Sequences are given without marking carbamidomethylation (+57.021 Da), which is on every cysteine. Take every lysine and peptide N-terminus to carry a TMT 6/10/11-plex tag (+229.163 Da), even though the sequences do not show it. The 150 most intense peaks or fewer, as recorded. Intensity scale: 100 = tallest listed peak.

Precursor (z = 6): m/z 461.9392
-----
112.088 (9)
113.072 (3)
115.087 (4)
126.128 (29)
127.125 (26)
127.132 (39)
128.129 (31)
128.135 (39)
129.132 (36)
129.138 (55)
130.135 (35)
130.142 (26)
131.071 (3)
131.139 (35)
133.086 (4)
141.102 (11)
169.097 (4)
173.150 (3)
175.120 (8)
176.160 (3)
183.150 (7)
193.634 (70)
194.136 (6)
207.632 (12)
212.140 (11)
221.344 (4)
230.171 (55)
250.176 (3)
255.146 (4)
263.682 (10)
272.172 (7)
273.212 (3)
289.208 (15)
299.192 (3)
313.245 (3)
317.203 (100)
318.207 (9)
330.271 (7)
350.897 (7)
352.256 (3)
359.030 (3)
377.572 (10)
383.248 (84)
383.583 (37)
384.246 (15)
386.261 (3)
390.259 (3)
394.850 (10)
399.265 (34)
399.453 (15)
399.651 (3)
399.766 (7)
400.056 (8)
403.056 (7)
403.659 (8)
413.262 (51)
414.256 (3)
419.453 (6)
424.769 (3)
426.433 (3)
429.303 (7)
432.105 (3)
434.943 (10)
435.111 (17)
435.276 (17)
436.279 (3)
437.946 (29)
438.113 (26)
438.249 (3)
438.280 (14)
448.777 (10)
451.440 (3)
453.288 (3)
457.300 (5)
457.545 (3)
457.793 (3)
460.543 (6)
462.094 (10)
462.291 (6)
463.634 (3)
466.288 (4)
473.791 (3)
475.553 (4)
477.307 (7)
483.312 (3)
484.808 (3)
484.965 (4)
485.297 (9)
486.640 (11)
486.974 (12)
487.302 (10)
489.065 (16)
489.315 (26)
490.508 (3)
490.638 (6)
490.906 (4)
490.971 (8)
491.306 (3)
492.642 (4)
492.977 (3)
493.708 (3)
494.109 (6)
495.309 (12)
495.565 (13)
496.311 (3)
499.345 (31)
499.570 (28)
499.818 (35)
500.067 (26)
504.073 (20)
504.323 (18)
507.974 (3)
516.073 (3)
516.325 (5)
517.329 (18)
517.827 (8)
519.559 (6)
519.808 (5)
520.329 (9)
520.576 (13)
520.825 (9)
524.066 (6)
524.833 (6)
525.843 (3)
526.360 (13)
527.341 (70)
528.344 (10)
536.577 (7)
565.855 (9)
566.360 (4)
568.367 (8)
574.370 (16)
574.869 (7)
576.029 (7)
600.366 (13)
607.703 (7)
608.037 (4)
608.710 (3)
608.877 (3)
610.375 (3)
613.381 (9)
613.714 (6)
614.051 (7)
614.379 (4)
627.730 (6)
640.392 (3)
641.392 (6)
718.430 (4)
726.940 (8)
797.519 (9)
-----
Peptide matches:
#1 SPLM[Oxidation]PAKPRS[Phospho]PPRPAKPR | 99%
Calculated mass: 2765.5860 Da; Mass error: +2.0 ppm; Bonds covered: 10 of 17; Protein: Myelin-associated oligodendrocyte basic protein (Mobp, Q9D2P8); Position in protein: 98-115; Organism: Mus musculus; Precursor neutral mass: 2765.592 Da
Interpreted peaks:
112.088,immonium R-NH3
126.128,reporter ion
127.125,reporter ion
127.132,reporter ion
128.129,reporter ion
128.135,reporter ion
129.132,reporter ion
129.138,reporter ion
130.135,reporter ion
130.142,reporter ion
131.139,reporter ion
175.120,y1+
230.171,intact tag
255.146,y2-NH3+
272.172,y2+
289.208,a1+
317.203,b1+
318.207,b1+ isotope
350.897,y7+++
383.248,y8+++
383.583,y8+++ isotope
386.261,a2+
399.265,y5++
399.766,y5++ isotope
414.256,b2+
484.965,b9+++
499.345,a3+
517.329,y7-NH3++
517.827,y7-NH3++ isotope
525.843,y7++
526.360,internal PAK
527.341,b3+
528.344,b3+ isotope
565.855,y8-NH3++
566.360,y8-NH3++ isotope
574.370,y8++
574.869,y8++ isotope
600.366,b7++
608.877,y9-H3PO4++
610.375,b4-CH4SO+
718.430,b9-NH3++
726.940,b9++
797.519,y5+

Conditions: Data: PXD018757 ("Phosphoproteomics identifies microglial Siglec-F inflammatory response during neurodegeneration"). organism=Mus musculus. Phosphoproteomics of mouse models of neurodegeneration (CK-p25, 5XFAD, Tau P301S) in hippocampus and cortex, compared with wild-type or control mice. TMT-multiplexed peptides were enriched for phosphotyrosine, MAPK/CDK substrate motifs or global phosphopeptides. Recorded for this sample: method: TMT labelled, phosphopeptide enrichment, LC-MS/MS. Cleaved with trypsin. For these spectra the fragmentation method was HCD.